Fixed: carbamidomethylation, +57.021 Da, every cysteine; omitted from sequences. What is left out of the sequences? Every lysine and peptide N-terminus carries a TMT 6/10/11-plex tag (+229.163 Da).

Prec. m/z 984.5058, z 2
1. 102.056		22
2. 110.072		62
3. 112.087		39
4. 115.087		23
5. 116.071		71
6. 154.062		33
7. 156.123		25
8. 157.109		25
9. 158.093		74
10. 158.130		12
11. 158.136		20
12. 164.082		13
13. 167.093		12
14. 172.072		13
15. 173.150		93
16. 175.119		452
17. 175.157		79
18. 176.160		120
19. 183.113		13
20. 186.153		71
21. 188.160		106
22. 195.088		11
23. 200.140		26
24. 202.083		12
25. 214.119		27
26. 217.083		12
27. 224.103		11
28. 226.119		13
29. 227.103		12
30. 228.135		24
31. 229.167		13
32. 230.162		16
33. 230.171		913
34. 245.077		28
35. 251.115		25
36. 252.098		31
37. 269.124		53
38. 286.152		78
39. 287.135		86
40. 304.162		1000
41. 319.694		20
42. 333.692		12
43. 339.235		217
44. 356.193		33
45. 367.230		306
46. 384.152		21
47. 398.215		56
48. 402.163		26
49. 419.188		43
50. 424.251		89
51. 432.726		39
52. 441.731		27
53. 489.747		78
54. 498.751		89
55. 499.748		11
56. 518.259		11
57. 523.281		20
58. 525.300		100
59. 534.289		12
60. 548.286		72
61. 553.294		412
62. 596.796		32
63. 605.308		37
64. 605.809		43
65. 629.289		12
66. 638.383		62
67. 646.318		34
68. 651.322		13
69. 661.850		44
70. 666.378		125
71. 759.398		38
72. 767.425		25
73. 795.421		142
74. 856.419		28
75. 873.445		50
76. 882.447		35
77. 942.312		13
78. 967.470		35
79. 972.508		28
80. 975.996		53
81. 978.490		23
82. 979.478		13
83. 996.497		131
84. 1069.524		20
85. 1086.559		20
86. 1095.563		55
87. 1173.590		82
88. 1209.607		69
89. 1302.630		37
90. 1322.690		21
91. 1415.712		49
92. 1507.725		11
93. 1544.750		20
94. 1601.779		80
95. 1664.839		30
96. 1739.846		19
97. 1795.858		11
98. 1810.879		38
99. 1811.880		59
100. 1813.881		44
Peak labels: 102.06 is imm. E | 110.07 is imm. H | 112.09 is imm. R-NH3 | 157.11 is y1-H2O+ | 158.09 is y1-NH3+ | 175.12 is y1+ | 200.14 is internal NL-CO | 202.08 is internal SN | 214.12 is internal NV | 217.08 is internal ES | 228.14 is internal NL | 230.17 is cleaved tag | 245.08 is internal DE | 286.15 is y2-H2O+ | 287.14 is y2-NH3+ | 304.16 is y2+ | 339.24 is a1+ | 356.19 is internal NLQ | 367.23 is b1+ | 402.16 is y3-NH3+ | 419.19 is y3+ | 424.25 is b2+ | 489.75 is b7-H2O++ | 498.75 is b7++ | 518.26 is y4+ | 525.30 is a3+ | 548.29 is b8++ | 553.29 is b3+ | 596.80 is b9-NH3++ | 605.31 is b9++ | 605.81 is b9++ isotope | 629.29 is y5-NH3+ | 638.38 is a4+ | 646.32 is y5+ | 661.85 is b10++ | 666.38 is b4+ | 759.40 is y6+ | 767.43 is a5+ | 795.42 is b5+ | 856.42 is y7-NH3+ | 873.45 is y7+ | 882.45 is b6+ | 972.51 is y8+ | 976.00 is precursor-NH3++ | 978.49 is b7-H2O+ | 979.48 is b7-NH3+ | 996.50 is b7+ | 1069.52 is y9-NH3+ | 1086.56 is y9+ | 1095.56 is b8+ | 1173.59 is y10+ | 1209.61 is b9+ | 1302.63 is y11+ | 1322.69 is b10+ | 1415.71 is y12+ | 1544.75 is y13+ | 1601.78 is y14+ | 1664.84 is b13+
Sequence: HGEIESNVNLQVDER
Confidence in the match: very high
Not ruled out: n/a
Molecular formula: C79[13C]4H135N24[15N]O30; Calculated monoisotopic mass: 1966.9911 Da; Precursor error: +3.0 ppm; Share of listed intensity explained: 81%; Bonds covered: 14 of 14; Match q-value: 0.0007; From protein: Titin (Ttn, A2ASS6); Organism: Mus musculus; Order not shown by the fragments: none

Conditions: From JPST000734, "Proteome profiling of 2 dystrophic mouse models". Material from Mus musculus was analysed. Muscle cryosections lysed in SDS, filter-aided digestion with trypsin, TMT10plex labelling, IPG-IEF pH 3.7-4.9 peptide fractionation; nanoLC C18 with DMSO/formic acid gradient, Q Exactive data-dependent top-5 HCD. Experimental condition: strain: C57BL/6 background; material: tibialis anterior muscle; health: mixed: healthy and Duchenne muscular dystrophy models; time: 16 weeks of age; multiplexed genotypes: wild type, mdx, mdx52 (3 mice each); fraction: IEF fraction 43. The digest was prepared with trypsin. Run on Q Exactive, fragmented with HCD.